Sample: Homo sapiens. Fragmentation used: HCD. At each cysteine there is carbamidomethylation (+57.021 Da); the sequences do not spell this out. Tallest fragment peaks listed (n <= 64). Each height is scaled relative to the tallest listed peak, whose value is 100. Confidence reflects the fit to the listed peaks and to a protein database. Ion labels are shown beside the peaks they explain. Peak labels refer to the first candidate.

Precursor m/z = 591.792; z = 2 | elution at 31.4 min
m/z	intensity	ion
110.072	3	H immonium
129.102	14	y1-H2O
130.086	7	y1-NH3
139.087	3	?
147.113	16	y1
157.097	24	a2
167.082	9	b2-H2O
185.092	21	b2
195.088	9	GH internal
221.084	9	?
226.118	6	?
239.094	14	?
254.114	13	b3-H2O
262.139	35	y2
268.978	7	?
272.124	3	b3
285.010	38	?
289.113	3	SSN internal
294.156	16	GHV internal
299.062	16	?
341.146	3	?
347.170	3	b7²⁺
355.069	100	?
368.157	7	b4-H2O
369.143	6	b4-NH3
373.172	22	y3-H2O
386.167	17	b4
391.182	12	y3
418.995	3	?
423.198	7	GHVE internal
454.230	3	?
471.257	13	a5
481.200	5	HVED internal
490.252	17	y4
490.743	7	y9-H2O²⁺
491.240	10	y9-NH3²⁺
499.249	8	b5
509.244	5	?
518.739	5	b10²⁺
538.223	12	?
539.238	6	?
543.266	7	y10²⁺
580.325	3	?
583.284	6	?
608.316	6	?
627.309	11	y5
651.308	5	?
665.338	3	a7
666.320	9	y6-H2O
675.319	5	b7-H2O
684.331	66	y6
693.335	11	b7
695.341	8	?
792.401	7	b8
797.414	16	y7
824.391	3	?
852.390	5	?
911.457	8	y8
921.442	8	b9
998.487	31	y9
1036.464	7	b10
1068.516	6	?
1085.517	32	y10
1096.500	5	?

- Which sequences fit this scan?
  1. PSSNIGHVEDK (confident, 99%)